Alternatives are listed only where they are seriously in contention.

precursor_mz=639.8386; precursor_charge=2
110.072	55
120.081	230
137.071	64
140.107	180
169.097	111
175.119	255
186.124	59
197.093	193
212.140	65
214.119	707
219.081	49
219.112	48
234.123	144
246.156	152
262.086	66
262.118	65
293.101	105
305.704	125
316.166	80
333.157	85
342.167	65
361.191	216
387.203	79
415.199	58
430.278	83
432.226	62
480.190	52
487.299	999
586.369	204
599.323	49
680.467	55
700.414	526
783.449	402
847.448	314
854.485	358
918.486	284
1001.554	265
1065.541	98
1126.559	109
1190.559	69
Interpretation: VNFAM(+15.99)NVGK(+56.03)AR - 90%
Modifications: oxidation on M5 and propionylation on K9
Error: +5.9 ppm
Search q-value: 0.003
Organism: Homo sapiens
Measured neutral mass: 1277.663 Da
Stretches of unproven order: V1-N2
What each peak is: 120.081 immonium F; 175.119 y1; 186.124 a2; 197.093 b2-NH3; 214.119 b2; 219.081 int(AM(+15.99)); 219.112 int(FA); 234.123 int(NF-CO); 246.156 y2; 262.086 int(M(+15.99)N); 262.118 int(NF); 333.157 int(NFA); 361.191 b3; 415.199 b4-NH3; 430.278 y3; 432.226 b4; 480.190 int(NFAM(+15.99)); 487.299 y4; 586.369 y5; 700.414 y6; 783.449 y7-CH4SO; 847.448 y7; 854.485 y8-CH4SO; 918.486 y8; 1001.554 y9-CH4SO

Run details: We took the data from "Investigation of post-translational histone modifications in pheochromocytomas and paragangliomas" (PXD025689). The sample derives from Homo sapiens. Sample details: extract: histone enrichment, propionylation and phenyl isocyanate derivatisation. The proteins had been digested by trypsin. The mass spectrometer was Q Exactive HF.